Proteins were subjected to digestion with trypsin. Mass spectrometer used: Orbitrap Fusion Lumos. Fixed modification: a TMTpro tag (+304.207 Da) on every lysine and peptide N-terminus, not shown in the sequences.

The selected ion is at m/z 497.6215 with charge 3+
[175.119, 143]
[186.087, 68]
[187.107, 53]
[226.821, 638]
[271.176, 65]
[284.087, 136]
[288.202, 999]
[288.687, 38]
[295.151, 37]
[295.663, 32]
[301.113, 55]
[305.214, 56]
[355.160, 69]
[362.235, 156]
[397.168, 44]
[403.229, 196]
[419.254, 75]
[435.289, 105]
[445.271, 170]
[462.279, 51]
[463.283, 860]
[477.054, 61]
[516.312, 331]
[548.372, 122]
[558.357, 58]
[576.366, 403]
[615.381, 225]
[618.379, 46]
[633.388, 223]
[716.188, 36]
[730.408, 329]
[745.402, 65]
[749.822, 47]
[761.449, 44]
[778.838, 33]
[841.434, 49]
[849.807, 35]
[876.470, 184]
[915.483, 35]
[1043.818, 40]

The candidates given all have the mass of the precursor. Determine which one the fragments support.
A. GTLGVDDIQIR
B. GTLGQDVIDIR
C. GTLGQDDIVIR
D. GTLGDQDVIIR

B, GTLGQDVIDIR.

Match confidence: high, 99%
Fragment ions: y2 288.202; b2 463.283; b3 576.366; y4 516.312; y6 730.408; y5 615.381; b4 633.388; y3 403.229; b6 876.470; b2-H2O 445.271; b1 362.235; y1 175.119; a3 548.372; a2 435.289; int GQ 186.087; y2-NH3 271.176; b3-H2O 558.357; cleaved tag 305.214; int GQD 301.113; y7-NH3 841.434; b5 761.449; y8 915.483